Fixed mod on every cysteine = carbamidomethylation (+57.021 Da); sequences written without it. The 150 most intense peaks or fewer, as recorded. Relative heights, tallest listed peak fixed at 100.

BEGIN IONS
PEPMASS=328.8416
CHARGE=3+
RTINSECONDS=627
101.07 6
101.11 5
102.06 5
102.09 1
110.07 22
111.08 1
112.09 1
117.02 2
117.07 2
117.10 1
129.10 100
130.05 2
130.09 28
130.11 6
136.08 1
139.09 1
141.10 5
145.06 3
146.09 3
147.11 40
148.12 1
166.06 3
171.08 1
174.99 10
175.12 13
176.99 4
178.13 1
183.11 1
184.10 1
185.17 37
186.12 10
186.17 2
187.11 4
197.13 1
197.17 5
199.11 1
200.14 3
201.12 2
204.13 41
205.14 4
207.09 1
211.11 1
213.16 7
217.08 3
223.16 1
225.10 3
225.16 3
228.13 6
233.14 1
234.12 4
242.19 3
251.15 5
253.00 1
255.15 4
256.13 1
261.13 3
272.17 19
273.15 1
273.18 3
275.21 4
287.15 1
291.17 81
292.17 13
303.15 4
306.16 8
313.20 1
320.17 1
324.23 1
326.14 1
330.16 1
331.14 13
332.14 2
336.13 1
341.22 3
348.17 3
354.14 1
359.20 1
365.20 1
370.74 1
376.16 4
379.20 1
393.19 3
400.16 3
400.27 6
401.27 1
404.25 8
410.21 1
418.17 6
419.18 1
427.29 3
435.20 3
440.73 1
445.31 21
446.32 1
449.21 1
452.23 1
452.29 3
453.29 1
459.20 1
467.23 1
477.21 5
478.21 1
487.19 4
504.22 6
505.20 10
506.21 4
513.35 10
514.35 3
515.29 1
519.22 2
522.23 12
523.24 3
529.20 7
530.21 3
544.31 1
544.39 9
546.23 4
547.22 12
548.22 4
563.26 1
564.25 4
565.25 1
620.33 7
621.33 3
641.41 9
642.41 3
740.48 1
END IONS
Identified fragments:
| m/z | ion |
|---|---|
| 147.11 | y1 |
| 204.13 | y2 |
| 291.17 | y3 |
| 146.09 | y3^2 |
| 404.25 | y4 |
| 620.33 | y6 |
| 379.20 | y7^2 |
| 228.13 | b2 |
| 365.20 | b3 |
| 452.23 | b4 |
| 129.10 | y1-H2O |
| 130.09 | y1-NH3 |
| 186.12 | y2-H2O |
| 187.11 | y2-NH3 |
| 515.29 | y5-H2O |
| 211.11 | b2-NH3 |
| 348.17 | b3-NH3 |
| 435.20 | b4-NH3 |
| 563.26 | b5-H2O |
| 564.25 | b5-NH3 |
| 200.14 | a2 |
| 336.13 | internal-HSE-H2O |
| 354.14 | internal-HSE |
| 467.23 | internal-LHSE |
| 101.11 | immonium K |
| 102.06 | immonium E |
| 110.07 | immonium H |
| 111.08 | immonium H+i |
| 130.11 | y1-H2O+i |
| 148.12 | y1+i |
| 205.14 | y2+i |
| 292.17 | y3+i |
| 565.25 | b5-NH3+i |
| 621.33 | y6+i |
Peptide call: NLHSEISGK (99%)
Formula: C41H69N13O15; Precursor error: -0.6 ppm; Share of listed intensity explained: 52%; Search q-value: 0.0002; Protein: Desmoplakin (DSP, P15924); Location: 932-940; Organism: Homo sapiens; Order not fixed by the main ion series: N1-L2

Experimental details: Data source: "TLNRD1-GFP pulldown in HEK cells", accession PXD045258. Biological source: Homo sapiens. The protein sample was treated with trypsin for digestion. Acquisition details: instrument Orbitrap Fusion Lumos, fragmentation HCD.